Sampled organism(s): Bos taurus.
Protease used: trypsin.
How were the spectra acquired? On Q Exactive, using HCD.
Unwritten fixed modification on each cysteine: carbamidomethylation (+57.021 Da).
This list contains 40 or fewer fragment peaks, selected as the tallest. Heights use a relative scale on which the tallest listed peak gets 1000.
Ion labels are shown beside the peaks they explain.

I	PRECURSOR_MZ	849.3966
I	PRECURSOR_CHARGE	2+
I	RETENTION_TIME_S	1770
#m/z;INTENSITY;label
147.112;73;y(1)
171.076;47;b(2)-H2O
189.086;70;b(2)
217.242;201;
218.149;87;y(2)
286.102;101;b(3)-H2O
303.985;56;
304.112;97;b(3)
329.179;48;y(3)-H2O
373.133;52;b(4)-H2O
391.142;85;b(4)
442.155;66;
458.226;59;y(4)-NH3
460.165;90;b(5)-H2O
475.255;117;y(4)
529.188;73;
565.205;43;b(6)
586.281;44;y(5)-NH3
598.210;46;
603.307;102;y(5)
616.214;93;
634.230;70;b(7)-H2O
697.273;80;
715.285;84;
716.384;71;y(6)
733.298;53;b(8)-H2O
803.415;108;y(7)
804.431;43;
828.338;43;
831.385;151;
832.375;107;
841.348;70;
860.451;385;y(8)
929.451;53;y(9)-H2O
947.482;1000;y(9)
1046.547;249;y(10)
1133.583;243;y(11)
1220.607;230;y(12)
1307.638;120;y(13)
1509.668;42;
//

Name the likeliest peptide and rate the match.
- STDSSSSVSGSLQQEAK (firm, 99%)

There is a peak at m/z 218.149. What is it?
The peak at m/z 218.149 belongs to y(2), i.e. the last 2 residues (AK), charge 1+.

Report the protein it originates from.
Caspase activity and apoptosis inhibitor 1 (CAAP1, Q2T9W9), residues 89 to 105.

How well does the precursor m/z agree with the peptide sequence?
Against the calculated m/z of 849.3949, the error is +2.1 ppm.